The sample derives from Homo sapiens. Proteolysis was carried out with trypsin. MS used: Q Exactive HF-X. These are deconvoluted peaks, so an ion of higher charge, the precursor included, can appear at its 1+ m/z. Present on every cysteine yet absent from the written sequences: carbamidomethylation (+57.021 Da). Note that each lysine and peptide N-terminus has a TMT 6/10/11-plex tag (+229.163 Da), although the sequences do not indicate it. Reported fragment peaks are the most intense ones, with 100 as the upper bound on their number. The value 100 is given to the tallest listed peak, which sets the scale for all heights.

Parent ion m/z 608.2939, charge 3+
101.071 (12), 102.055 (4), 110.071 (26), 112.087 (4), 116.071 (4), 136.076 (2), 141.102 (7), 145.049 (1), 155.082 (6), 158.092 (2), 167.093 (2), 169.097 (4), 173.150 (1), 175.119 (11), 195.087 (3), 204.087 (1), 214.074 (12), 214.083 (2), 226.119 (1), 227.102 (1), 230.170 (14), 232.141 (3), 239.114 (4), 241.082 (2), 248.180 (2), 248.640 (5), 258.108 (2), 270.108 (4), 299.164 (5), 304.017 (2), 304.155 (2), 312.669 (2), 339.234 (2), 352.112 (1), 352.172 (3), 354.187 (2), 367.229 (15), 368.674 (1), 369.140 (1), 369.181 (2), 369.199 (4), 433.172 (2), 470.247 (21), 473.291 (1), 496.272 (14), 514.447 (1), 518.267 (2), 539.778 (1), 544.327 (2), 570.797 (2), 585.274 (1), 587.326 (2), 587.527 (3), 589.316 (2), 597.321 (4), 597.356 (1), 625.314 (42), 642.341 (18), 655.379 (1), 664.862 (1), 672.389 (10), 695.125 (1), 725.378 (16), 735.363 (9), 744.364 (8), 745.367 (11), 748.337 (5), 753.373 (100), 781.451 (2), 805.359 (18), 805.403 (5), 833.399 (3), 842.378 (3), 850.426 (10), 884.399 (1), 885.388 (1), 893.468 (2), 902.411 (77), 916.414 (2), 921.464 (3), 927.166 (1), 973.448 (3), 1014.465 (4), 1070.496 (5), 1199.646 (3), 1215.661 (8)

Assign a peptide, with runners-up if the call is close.
1) HEEQPAPGYDTHGR (confident)

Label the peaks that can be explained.
101.071: Imm-Q, 102.055: Imm-E, 110.071: Imm-H, 112.087: Imm-R-NH3, 136.076: Imm-Y, 141.102: int PA-CO, 155.082: int PG, 158.092: y1-NH3, 167.093: int HG-CO, 169.097: int PA, 175.119: y1, 195.087: int HG, 226.119: int QP, 230.170: whole tag, 232.141: y2, 239.114: int TH, 248.640: b2 2+, 258.108: int EQ, 304.155: b3-H2O 2+, 339.234: a1, 352.172: y3-NH3, 367.229: b1, 368.674: b4-NH3 2+, 369.199: y3, 433.172: int PGYD, 470.247: y4, 496.272: b2, 585.274: y5, 597.321: a3, 625.314: b3, 725.378: a4, 735.363: b4-H2O, 748.337: y6, 753.373: b4, 805.359: y7, 833.399: b5-NH3, 850.426: b5, 884.399: y8-H2O, 885.388: y8-NH3, 893.468: a6, 902.411: y8, 921.464: b6, 973.448: y9, 1070.496: y10

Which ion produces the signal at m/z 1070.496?
m/z 1070.496, ion y10, the last 10 residues (PAPGYDTHGR), charge 1+.

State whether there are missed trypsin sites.
No.

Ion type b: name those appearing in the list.
b1, b2, b3, b4, b5 and b6.